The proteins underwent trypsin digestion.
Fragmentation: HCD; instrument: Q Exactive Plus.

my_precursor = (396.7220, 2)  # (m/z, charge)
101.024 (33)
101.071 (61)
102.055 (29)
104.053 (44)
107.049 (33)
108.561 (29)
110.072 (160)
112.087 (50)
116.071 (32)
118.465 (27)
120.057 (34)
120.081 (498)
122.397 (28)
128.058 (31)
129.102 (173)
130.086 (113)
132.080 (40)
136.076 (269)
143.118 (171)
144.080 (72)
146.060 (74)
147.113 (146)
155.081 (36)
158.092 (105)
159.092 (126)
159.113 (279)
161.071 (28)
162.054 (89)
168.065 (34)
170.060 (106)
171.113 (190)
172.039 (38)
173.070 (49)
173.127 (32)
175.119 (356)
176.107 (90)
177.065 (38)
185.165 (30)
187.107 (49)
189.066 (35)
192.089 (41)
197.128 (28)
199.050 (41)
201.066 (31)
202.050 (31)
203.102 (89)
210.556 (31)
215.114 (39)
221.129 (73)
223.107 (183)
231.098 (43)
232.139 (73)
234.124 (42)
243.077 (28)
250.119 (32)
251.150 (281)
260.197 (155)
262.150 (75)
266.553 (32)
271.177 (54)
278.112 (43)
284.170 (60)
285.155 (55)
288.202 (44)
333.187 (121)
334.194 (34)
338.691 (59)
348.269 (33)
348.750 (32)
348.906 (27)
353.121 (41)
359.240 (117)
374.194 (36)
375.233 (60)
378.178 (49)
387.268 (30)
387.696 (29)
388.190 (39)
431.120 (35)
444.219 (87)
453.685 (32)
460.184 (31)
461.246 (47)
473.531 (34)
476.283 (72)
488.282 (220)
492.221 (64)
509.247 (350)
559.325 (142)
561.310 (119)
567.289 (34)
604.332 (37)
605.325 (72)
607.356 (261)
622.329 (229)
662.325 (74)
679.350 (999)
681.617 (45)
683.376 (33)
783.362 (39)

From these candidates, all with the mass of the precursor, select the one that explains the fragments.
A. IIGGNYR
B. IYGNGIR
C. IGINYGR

Option C: IGINYGR. The matched b and y ions number 3 for A, 3 for B and 7 for C.

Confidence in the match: probable
Ions assigned:
y1 175.119
y2 232.139
y4 509.247
y5 622.329
y6 679.350
b2 171.113
b5 561.310
y1-NH3 158.092
y2-NH3 215.114
y3-NH3 378.178
y4-NH3 492.221
y6-NH3 662.325
a2 143.118
int(GIN) 285.155
R-NH3 immonium 112.087
Y immonium 136.076